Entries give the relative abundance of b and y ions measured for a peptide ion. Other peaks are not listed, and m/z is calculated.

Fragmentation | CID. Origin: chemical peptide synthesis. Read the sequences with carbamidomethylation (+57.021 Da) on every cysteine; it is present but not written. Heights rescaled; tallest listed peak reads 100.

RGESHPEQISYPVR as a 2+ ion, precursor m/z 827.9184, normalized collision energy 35
1498.729 -- 27 y(13)
1480.718 -- 33 b(13)
1441.707 -- 15 y(12)
1381.650 -- 1 b(12)
1312.664 -- 41 y(11)
1284.597 -- 50 b(11)
1225.632 -- 27 y(10)
1121.533 -- 11 b(10)
1088.573 -- 100 y(9)
1034.501 -- 15 b(9)
991.521 -- 6 y(8)
921.417 -- 8 b(8)
862.478 -- 54 y(7)
793.359 -- 52 b(7)
749.868 -- 17 y(13)++
740.863 -- 9 b(13)++
734.420 -- 12 y(6)
721.357 -- 8 y(12)++
691.328 -- 7 b(12)++
664.316 -- 6 b(6)
656.836 -- 4 y(11)++
642.802 -- 4 b(11)++
621.336 -- 12 y(5)
613.320 -- 7 y(10)++
567.263 -- 38 b(5)
561.270 -- 5 b(10)++
544.790 -- 3 y(9)++
534.303 -- 15 y(4)
496.264 -- 1 y(8)++
461.212 -- 9 b(8)++
430.204 -- 10 b(4)
397.183 -- 2 b(7)++
371.240 -- 12 y(3)
343.172 -- 16 b(3)
274.187 -- 1 y(2)

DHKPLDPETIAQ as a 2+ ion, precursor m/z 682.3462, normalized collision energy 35
1217.616 -- 8 b(11)
1146.579 -- 11 b(10)
1111.599 -- 9 y(10)
1033.495 -- 6 b(9)
983.504 -- 17 y(9)
932.447 -- 7 b(8)
886.452 -- 1 y(8)
803.405 -- 1 b(7)
773.368 -- 2 y(7)
706.352 -- 55 b(6)
658.341 -- 46 y(6)
624.833 -- 17 y(11)++
609.312 -- 100 b(11)++
591.325 -- 16 b(5)
573.793 -- 38 b(10)++
561.288 -- 1 y(5)
556.303 -- 4 y(10)++
517.251 -- 9 b(9)++
478.241 -- 1 b(4)
466.727 -- 1 b(8)++
432.245 -- 1 y(4)
402.206 -- 1 b(7)++
381.188 -- 8 b(3)
331.198 -- 1 y(3)
253.093 -- 13 b(2)
218.114 -- 2 y(2)

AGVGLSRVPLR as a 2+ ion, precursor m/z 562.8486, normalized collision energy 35
996.631 -- 4 y(9)
950.578 -- 100 b(10)
897.563 -- 4 y(8)
840.541 -- 1 y(7)
837.494 -- 11 b(9)
740.441 -- 39 b(8)
727.457 -- 4 y(6)
641.373 -- 29 b(7)
640.425 -- 3 y(5)
527.330 -- 9 y(10)++
498.819 -- 12 y(9)++
485.272 -- 11 b(6)
484.324 -- 26 y(4)
475.793 -- 3 b(10)++
449.285 -- 11 y(8)++
420.774 -- 4 y(7)++
419.251 -- 3 b(9)++
398.240 -- 5 b(5)
385.256 -- 44 y(3)
364.232 -- 2 y(6)++
321.190 -- 1 b(7)++
320.716 -- 2 y(5)++
288.203 -- 3 y(2)
285.156 -- 6 b(4)
228.134 -- 5 b(3)
175.119 -- 30 y(1)

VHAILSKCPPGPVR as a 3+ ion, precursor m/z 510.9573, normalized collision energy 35
910.493 -- 3 y(8)
909.497 -- 5 b(8)
782.398 -- 7 y(7)
749.467 -- 11 b(7)
716.398 -- 3 y(13)++
678.876 -- 2 b(13)++
647.869 -- 100 y(12)++
629.342 -- 2 b(12)++
622.367 -- 36 y(6)
621.372 -- 5 b(6)
612.350 -- 19 y(11)++
580.816 -- 1 b(11)++
555.808 -- 9 y(10)++
552.305 -- 2 b(10)++
534.340 -- 6 b(5)
525.314 -- 17 y(5)
503.779 -- 9 b(9)++
499.266 -- 26 y(9)++
455.750 -- 8 y(8)++
455.252 -- 17 b(8)++
428.262 -- 7 y(4)
421.256 -- 6 b(4)
391.703 -- 14 y(7)++
375.237 -- 1 b(7)++
371.240 -- 3 y(3)
311.687 -- 30 y(6)++
308.172 -- 7 b(3)
274.187 -- 1 y(2)
263.161 -- 7 y(5)++
237.135 -- 24 b(2)
211.132 -- 1 b(4)++
186.124 -- 1 y(3)++
175.119 -- 2 y(1)